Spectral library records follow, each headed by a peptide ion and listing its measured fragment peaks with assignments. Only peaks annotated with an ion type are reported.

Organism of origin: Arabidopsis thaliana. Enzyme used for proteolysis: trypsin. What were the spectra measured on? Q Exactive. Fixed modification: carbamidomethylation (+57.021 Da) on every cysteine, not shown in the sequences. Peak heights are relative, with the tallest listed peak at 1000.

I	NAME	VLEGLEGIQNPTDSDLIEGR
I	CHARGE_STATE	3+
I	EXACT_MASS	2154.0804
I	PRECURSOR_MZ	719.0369
     Ion m/z        Abund   annotation
======================================
     361.184          122           y3
     399.227           67           b4
     474.270          162           y4
     551.772          238        y10²⁺
     587.351          177           y5
     702.368          138           y6
     789.408          348           y7
     904.438          523           y8
    1005.488          408           y9
    1053.540           75          b10
    1084.533          333      y10-H2O
    1102.539         1000          y10
    1216.587          270          y11
Confidence: 99%